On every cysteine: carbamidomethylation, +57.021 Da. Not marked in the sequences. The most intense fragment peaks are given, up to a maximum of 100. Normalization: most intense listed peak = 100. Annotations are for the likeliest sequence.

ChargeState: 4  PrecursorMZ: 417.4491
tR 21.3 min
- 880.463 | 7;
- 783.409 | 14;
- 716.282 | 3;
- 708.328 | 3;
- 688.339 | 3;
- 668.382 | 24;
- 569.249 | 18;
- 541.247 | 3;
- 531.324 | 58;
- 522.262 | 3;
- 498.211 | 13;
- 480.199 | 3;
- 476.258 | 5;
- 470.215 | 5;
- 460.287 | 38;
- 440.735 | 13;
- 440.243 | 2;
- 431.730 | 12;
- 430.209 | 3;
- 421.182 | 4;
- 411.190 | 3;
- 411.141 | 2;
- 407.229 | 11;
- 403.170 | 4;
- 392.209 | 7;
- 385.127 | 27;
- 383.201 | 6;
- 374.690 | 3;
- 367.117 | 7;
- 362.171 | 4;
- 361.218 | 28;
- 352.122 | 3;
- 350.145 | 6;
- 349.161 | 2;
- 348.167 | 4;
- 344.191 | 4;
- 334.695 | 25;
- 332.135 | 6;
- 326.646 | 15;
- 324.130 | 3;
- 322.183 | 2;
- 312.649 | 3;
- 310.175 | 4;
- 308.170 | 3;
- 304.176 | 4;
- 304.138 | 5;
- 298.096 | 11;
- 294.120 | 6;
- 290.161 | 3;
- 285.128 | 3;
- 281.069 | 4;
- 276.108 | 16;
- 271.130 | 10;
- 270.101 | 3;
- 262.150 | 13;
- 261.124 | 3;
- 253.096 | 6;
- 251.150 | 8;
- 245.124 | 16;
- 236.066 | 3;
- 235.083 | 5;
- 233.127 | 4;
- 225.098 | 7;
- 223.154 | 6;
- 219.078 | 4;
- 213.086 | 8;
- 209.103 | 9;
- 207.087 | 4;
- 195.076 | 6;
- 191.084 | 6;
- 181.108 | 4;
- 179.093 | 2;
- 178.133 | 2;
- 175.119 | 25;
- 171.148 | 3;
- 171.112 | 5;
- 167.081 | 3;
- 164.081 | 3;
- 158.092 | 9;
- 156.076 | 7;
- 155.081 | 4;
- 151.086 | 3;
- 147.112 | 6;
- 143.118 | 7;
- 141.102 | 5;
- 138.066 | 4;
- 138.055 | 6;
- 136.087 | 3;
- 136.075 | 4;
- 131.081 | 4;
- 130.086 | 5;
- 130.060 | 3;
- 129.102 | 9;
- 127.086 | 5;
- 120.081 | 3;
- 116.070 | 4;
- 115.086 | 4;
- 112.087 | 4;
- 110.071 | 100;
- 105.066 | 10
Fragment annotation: {"175.12": "y1", "262.15": "y2", "361.22": "y3", "460.29": "y4", "531.32": "y5", "668.38": "y6", "334.70": "y6(2+)", "783.41": "y7", "392.21": "y7(2+)", "880.46": "y8", "440.74": "y8(2+)", "476.26": "y9(2+)", "385.13": "b3", "498.21": "b4", "569.25": "b5", "285.13": "b5(2+)", "716.28": "b6", "403.17": "b11(3+)", "158.09": "y1-NH3", "245.12": "y2-NH3", "344.19": "y3-NH3", "383.20": "y7-H2O(2+)", "431.73": "y8-H2O(2+)", "367.12": "b3-H2O", "480.20": "b4-H2O", "470.22": "a4", "143.12": "int. AV-CO", "171.11": "int. AV", "181.11": "int. HA-CO", "191.08": "int. AM(+15.99)-CO", "209.10": "int. HA", "213.09": "int. PN(+0.98)", "219.08": "int. AM(+15.99)", "223.15": "int. HL-CO", "251.15": "int. HL", "270.10": "int. CH-CO", "298.10": "int. CH", "308.17": "int. HAV", "324.13": "int. N(+0.98)HA", "350.15": "int. PN(+0.98)H", "421.18": "int. APN(+0.98)H", "110.07": "imm H", "112.09": "imm R-NH3"}
First choice: SCHLAM(+15.99)APN(+0.98)HAVVSR
Posterior probability: 98%
Mass error: -2.5 ppm
Intensity explained: 68%
Source protein: Lactotransferrin (LTF, P02788)
Position in protein: 607-621
Species: Homo sapiens
Measured neutral mass: 1665.767 Da
Residues whose order the peaks leave open: S1-H3

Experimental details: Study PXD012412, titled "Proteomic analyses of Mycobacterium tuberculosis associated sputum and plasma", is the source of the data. Species listed for the study: Mycobacterium tuberculosis and Homo sapiens. Recorded for this sample: extract: FASP tryptic digest. Proteolytic enzyme: trypsin. Run on Q Exactive, fragmented with HCD.